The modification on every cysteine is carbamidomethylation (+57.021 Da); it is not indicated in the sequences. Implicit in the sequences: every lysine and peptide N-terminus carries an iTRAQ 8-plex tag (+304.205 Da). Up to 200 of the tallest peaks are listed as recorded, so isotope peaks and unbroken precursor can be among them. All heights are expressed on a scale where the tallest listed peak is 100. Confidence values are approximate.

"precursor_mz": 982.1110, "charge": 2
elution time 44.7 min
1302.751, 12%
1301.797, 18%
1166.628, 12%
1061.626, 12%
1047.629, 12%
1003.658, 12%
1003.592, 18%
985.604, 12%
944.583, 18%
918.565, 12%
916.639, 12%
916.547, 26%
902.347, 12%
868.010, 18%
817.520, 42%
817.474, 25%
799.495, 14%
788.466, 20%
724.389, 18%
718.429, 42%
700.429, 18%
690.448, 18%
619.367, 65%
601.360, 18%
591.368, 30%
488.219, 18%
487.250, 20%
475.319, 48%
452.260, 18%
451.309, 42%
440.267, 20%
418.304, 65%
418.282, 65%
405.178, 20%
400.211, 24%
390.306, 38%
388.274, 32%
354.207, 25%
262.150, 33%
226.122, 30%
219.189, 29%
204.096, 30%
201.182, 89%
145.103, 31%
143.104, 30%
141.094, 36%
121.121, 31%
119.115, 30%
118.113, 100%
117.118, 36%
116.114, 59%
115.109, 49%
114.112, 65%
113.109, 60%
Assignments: 118.11 -> reporter; 114.11 -> reporter; 418.30 -> b1; 619.37 -> b4; 113.11 -> reporter; 116.11 -> reporter; 115.11 -> reporter; 475.32 -> b2; 718.43 -> b5; 817.52 -> b6; 390.31 -> a1; 117.12 -> reporter; 121.12 -> reporter; 119.12 -> reporter; 916.55 -> b13++; 1003.59 -> b8; 601.36 -> b4-H2O; 700.43 -> b5-H2O; 868.01 -> b12++; 799.50 -> b6-H2O; 985.60 -> b8-H2O; 1047.63 -> y7; 1302.75 -> b11
Peptide call: LGGSVVVSLEGKPL - confident, 98%
Molecular formula: C75[13C]14H155N21[15N]2O25
Monoisotopic mass: 1962.1975 Da
Bonds covered: 10 of 13
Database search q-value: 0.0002
Source protein: Cofilin 2, muscle (Predicted), isoform CRA_b (Cfl2, A6HBL2)
Protein's organism: Rattus norvegicus

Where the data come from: Taxonomy: Rattus norvegicus. Sample details: strain: Sprague-Dawley; material: whole brain tissue; time: 24 h after surgery; mixed groups: cecal ligation and puncture sepsis and sham surgery. Protease: trypsin. Measurements were performed with TripleTOF 5600 as the instrument.